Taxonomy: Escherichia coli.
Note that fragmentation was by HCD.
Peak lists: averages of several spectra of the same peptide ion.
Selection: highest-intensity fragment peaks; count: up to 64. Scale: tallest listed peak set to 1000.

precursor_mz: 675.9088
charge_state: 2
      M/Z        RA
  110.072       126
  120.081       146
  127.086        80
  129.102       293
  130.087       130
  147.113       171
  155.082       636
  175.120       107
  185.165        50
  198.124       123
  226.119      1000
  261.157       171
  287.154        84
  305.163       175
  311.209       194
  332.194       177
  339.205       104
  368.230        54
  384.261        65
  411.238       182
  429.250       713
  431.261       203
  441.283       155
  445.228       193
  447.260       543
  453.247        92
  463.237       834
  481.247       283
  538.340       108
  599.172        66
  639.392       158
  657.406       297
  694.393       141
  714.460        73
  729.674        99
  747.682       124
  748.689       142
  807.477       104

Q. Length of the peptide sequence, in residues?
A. A total of 15 residues.

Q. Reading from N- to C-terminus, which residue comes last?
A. Lysine, i.e. K.

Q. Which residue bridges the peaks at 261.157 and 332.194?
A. The gap is 71.037, which matches alanine (A), residue mass 71.037.

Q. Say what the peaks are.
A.
y1: 147.11
y2: 261.16
y3: 332.19
y4: 431.26
y7: 714.46
b2: 155.08
b3: 226.12
b4: 339.21
b6: 453.25
b9: 694.39
b10: 807.48
y1-H2O: 129.10
y1-NH3: 130.09
y9-NH3++: 441.28
a2: 127.09
a3: 198.12
a4: 311.21

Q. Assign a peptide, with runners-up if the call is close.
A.
* PGALGGLAGLLVANK, near certain, 99%

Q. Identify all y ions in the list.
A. y1, y2, y3, y4 and y7.